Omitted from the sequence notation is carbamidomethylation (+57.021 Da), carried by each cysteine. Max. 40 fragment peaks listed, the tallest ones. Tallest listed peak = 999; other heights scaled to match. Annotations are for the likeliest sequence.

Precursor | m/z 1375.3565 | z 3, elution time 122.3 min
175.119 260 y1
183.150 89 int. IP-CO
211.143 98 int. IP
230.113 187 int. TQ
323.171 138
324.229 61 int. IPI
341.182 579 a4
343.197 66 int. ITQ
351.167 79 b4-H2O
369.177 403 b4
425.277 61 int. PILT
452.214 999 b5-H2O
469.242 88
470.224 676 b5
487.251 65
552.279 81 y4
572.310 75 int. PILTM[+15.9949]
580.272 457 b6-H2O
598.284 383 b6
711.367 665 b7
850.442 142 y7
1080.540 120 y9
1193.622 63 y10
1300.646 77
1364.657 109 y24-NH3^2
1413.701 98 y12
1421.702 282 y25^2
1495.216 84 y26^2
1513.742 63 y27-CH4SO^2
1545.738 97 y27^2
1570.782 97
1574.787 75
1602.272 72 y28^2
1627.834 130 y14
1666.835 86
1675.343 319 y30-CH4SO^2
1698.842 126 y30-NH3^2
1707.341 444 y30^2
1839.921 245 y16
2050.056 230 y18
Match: [-17.0265]-QGSITQIPILTM[+15.9949]PNDDITHPIPDLTGYITEGQIYVDR (confidence 90%)
Mods: cyclisation to pyroglutamate on the N-terminus and oxidation on M12
Molecular formula: C183H287N45O61S
Intensity explained: 93%
Bond coverage: 17 of 36
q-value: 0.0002
Order not shown by the fragments: Q1-I4, P8-I9, P13-H19, P20-I21, P22-D23, L24-T25, G26-Y27, T29-E30, G31-I33, Y34-D36

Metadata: The digest was prepared with trypsin. Measured on Q Exactive HF.